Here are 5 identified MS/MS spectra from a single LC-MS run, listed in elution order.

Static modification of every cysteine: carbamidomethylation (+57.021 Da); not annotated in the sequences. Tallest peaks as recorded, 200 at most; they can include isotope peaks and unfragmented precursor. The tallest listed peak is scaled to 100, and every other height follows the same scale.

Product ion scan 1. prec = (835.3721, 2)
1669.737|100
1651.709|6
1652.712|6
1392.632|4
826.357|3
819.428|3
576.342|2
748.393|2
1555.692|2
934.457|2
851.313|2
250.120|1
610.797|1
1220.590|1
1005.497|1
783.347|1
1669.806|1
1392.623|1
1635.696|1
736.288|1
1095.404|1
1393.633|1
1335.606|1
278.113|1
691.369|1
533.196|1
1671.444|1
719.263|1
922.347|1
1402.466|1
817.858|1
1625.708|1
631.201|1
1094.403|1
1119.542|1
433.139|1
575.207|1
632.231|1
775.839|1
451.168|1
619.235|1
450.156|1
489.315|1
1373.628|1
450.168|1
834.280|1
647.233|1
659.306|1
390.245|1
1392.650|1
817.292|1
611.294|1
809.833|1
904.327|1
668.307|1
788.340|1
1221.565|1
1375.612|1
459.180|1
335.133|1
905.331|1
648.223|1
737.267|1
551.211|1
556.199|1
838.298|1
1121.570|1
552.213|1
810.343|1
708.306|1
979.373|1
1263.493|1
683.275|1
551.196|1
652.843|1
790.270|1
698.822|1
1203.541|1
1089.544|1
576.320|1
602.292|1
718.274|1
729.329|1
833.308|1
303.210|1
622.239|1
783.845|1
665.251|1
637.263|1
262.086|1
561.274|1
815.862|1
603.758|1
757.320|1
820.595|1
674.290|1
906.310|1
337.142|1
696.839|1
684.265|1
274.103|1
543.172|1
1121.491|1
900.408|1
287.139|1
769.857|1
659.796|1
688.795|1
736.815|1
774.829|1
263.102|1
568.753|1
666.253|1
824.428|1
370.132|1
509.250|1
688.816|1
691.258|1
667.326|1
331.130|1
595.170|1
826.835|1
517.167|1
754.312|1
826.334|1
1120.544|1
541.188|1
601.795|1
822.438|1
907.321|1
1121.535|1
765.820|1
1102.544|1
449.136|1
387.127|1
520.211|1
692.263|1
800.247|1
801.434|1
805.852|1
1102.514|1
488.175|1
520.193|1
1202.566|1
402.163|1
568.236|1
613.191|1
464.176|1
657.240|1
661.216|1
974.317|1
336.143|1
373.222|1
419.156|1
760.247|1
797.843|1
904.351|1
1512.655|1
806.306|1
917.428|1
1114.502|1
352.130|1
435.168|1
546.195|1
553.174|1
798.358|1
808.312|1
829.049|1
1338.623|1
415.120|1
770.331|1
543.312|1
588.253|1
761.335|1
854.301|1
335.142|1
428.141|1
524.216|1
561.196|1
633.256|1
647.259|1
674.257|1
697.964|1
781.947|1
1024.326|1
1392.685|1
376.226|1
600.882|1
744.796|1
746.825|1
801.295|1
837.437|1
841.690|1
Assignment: NYGDTNADAGDSVSKR
Conf.: 0.99
Mods: none; Calculated mass: 1668.7340 Da; Error: -2.6 ppm; Source protein: TonB-dependent receptor (CCNA_01021, A0A0H3C6A4)
Annotation: 250.120 a2, 278.113 b2, 303.210 y2, 335.133 b3, 373.222 y3-NH3, 390.245 y3, 433.139 b4-NH3, 450.156 b4, 489.315 y4, 533.196 b5-H2O, 551.211 b5, 576.342 y5, 601.795 y12-H2O(2+), 610.797 y12(2+), 611.294 y12(2+) 13C, 647.233 b6-H2O, 648.223 b6-NH3, 659.306 y13-H2O(2+), 659.796 y13-NH3(2+), 665.251 b6, 666.253 b6 13C, 668.307 y13(2+), 691.369 y6, 718.274 b7-H2O, 719.263 b7-NH3, 736.288 b7, 748.393 y7, 819.428 y8, 826.357 p-H2O(2+), 833.308 b8-H2O, 851.313 b8, 904.351 b9-H2O, 917.428 y9-NH3, 922.347 b9, 934.457 y9, 979.373 b10, 1005.497 y10, 1094.403 b11, 1102.514 y11-NH3, 1119.542 y11, 1120.544 y11 13C, 1202.566 y12-H2O, 1220.590 y12, 1335.606 y13, 1375.612 y14-NH3, 1392.632 y14, 1393.633 y14 13C, 1555.692 y15, 1669.737 p

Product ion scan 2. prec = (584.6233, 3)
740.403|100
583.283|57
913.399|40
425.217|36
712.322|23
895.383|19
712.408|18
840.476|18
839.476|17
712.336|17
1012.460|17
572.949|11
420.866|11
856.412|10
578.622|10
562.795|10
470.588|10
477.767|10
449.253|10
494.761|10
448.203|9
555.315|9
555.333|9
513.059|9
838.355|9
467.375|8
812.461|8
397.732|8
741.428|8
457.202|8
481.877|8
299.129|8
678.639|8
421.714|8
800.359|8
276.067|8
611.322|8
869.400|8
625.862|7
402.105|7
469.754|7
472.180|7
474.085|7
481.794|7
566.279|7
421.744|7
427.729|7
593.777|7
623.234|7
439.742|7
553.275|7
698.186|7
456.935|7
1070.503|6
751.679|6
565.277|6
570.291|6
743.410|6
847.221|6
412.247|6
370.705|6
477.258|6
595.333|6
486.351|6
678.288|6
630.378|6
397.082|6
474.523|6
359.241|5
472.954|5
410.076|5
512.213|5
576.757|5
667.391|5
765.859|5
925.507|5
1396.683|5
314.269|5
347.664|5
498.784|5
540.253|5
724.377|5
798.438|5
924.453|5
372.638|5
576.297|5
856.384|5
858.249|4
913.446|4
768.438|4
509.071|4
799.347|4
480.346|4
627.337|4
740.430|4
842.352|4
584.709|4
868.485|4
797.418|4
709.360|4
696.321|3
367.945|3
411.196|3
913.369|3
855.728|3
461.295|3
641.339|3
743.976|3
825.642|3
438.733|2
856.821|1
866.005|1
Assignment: GLRVEGQVGGSEGTSYR
Conf.: 0.90
Mods: none; Calculated mass: 1750.8598 Da; Error: -6.7 ppm; Source protein: TonB-dependent outer membrane receptor (CCNA_01034, A0A0H3C8G9)
Annotation: 347.664 y6-H2O(2+), 370.705 b7(2+), 425.217 y3, 439.742 b9-H2O(2+), 448.203 y9-H2O(2+), 457.202 y9(2+), 477.258 b10(2+), 555.333 b5, 565.277 y5-H2O, 576.297 b12-H2O(2+), 578.622 p-H2O(3+), 712.322 y6, 712.408 a7, 740.403 b7, 799.347 y7, 838.355 y8-H2O, 839.476 b8, 840.476 b8 13C, 856.384 y8, 895.383 y9-H2O, 913.399 y9, 1012.460 y10, 1396.683 b15-H2O

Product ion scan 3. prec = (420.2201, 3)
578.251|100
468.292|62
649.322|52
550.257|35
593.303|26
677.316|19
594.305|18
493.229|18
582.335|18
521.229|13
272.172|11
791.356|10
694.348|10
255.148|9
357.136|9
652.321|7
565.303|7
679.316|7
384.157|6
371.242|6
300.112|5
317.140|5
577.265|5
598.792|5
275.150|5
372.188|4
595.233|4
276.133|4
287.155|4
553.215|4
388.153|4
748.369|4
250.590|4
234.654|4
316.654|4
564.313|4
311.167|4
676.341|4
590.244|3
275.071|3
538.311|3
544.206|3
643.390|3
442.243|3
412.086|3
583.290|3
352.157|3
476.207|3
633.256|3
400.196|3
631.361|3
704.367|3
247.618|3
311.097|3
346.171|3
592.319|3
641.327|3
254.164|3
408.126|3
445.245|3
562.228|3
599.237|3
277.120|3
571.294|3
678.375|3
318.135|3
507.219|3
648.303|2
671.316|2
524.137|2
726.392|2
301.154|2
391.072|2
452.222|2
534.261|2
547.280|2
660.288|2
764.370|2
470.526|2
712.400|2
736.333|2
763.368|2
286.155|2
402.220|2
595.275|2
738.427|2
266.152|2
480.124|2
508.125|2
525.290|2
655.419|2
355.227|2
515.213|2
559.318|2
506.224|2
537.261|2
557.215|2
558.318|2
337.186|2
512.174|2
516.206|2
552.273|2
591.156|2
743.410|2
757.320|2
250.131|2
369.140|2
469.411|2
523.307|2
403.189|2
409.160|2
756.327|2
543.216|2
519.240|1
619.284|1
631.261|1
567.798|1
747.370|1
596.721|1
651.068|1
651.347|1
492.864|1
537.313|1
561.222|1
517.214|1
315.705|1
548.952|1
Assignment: CRGFGVNPVPR
Conf.: 0.99
Mods: only the fixed ones; Calculated mass: 1257.6401 Da; Error: -1.3 ppm; Source protein: TonB-dependent receptor (CCNA_02910, A0A0H3CBS1)
Annotation: 234.654 y4(2+), 255.148 y2-NH3, 272.172 y2, 300.112 b2-NH3, 317.140 b2, 346.171 a3, 357.136 b3-NH3, 371.242 y3, 468.292 y4, 521.229 b4, 534.261 b10-NH3(2+), 550.257 a5, 561.222 b5-NH3, 565.303 y5-NH3, 578.251 b5, 582.335 y5, 649.322 a6, 660.288 b6-NH3, 677.316 b6, 738.427 y7, 763.368 a7, 791.356 b7

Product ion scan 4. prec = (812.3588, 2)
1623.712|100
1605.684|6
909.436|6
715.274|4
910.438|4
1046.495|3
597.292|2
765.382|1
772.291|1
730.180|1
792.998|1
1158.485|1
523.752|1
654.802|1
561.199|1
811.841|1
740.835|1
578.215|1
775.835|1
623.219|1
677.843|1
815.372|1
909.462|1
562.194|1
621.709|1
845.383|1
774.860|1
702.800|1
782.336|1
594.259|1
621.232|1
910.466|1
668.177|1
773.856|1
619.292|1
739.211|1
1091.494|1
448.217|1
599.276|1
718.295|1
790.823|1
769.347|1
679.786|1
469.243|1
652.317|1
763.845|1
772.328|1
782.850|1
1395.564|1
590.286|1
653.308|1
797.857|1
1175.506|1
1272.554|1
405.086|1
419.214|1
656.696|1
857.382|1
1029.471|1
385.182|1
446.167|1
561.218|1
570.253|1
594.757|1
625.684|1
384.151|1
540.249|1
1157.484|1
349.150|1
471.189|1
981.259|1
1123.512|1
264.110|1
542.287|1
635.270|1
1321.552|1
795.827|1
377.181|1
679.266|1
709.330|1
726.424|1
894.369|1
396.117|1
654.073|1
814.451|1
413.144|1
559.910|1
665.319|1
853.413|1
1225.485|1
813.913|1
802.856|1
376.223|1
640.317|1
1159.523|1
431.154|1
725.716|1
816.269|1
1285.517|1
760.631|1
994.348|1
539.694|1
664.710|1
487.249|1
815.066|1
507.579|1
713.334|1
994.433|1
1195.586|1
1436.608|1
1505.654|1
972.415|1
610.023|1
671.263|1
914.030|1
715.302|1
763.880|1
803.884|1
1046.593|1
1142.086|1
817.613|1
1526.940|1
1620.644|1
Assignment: SGGNDFHGSLFSNER
Conf.: 0.90
Mods: none; Calculated mass: 1622.7073 Da; Error: -2.6 ppm; Source protein: OAR protein (CCNA_00776, A0A0H3C5J4)
Annotation: 431.154 b5, 523.752 y9(2+), 578.215 b6, 635.270 y5-NH3, 654.802 y11(2+), 715.274 b7, 765.382 y6, 772.291 b8, 909.436 y8, 910.438 y8 13C, 972.415 b10, 1029.471 y9-NH3, 1046.495 y9, 1623.712 p

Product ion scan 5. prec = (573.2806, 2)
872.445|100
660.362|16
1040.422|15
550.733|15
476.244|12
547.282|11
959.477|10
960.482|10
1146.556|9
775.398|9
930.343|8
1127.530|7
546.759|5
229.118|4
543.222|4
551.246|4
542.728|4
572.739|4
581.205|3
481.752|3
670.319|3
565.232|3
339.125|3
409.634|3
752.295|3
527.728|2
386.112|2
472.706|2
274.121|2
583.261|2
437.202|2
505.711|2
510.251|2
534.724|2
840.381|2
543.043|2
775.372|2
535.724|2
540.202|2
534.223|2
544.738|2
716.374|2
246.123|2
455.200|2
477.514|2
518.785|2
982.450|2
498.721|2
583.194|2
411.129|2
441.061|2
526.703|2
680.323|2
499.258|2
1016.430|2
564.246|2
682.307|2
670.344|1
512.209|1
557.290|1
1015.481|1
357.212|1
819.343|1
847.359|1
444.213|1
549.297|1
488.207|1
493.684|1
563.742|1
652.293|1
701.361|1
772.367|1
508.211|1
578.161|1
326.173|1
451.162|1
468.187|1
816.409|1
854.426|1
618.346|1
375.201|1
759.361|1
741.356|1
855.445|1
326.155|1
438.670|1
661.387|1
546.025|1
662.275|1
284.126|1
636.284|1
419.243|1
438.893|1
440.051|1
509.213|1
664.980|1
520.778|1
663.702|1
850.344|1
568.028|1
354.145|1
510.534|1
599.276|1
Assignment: WSPDLATEAR
Conf.: 0.99
Mods: none; Calculated mass: 1144.5513 Da; Error: -4.0 ppm; Source protein: OAR protein (CCNA_00776, A0A0H3C5J4)
Annotation: 229.118 internal DL, 246.123 a2, 274.121 b2, 326.173 internal PDL, 375.201 y3, 468.187 b4-H2O, 476.244 y4, 547.282 y5, 599.276 b5, 660.362 y6, 670.319 b6, 775.398 y7, 854.426 y8-H2O, 872.445 y8, 959.477 y9, 960.482 y9 13C

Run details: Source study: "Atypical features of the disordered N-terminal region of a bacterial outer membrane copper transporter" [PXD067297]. The sample under study is from Caulobacter vibrioides NA1000. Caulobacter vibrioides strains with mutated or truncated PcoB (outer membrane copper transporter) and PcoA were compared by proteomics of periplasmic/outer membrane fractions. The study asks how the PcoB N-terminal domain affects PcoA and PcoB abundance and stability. Digestion of the proteins employed trypsin. MS used: timsTOF Pro.